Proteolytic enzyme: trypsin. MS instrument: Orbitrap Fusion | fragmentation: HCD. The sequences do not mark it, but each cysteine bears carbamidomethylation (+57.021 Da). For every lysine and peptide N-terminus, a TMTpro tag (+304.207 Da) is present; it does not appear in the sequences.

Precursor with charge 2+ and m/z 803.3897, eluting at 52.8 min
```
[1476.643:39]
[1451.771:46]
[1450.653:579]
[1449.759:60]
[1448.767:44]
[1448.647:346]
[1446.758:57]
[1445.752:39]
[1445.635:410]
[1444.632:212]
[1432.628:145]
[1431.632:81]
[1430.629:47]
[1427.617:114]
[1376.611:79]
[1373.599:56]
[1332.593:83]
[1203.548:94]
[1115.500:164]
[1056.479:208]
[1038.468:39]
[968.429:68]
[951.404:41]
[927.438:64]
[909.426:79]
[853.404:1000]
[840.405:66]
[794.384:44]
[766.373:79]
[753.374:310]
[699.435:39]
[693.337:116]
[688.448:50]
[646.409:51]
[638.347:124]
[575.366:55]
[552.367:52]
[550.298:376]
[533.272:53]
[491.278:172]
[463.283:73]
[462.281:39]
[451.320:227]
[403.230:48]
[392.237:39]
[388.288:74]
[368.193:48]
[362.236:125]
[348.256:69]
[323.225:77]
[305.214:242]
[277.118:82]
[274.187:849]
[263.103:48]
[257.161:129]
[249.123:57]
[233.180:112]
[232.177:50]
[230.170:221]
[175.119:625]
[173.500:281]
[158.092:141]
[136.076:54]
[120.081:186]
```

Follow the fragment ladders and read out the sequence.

A precursor at m/z 803.3897 with charge 2+ means a neutral mass of 1604.765 Da.

y ions: C-terminus first, starting mass water plus a proton (19.018):
y1 175.119: +156.101 = R
y2 274.187: +99.068 = V
y3 403.230: +129.043 = E
y4 550.298: +147.068 = F
y6 766.373: +216.075 = possibly D + T, or E + S
y7 853.404: +87.031 = S
y8 968.429: +115.025 = D
y9 1115.500: +147.071 = F
From the last y ion to the whole peptide (MH+): 490.27 = possibly W, or A + D, or E + G, after taking off the terminal +304.21

The b ladder begins at 1.007 (a proton) and is read from the N-terminus:
b1 362.236: +361.229 = G with the terminal +304.21
b2 491.278: +129.042 = E
b3 638.347: +147.069 = F
b4 753.374: +115.027 = D
b5 840.405: +87.031 = S
b6 927.438: +87.033 = S
b7 1056.479: +129.041 = E
b8 1203.548: +147.069 = F
b9 1332.593: +129.045 = E
Delta (MH+ - H2O - last b): 255.17 = possibly R + V

The matched peptide reads GEFDSSEFEVR and has a calculated mass of 1604.764 Da.

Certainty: 99%
Peak labels:
m/z 120.081: imm. F
m/z 158.092: y1-NH3
m/z 175.119: y1
m/z 249.123: internal EF-CO
m/z 257.161: y2-NH3
m/z 263.103: internal FD
m/z 274.187: y2
m/z 277.118: internal EF
m/z 305.214: cleaved tag
m/z 362.236: b1
m/z 403.230: y3
m/z 463.283: a2
m/z 491.278: b2
m/z 533.272: y4-NH3
m/z 550.298: y4
m/z 638.347: b3
m/z 753.374: b4
m/z 766.373: y6
m/z 794.384: precursor-H2O^2
m/z 840.405: b5
m/z 853.404: y7
m/z 909.426: b6-H2O
m/z 927.438: b6
m/z 951.404: y8-NH3
m/z 968.429: y8
m/z 1038.468: b7-H2O
m/z 1056.479: b7
m/z 1115.500: y9
m/z 1203.548: b8
m/z 1332.593: b9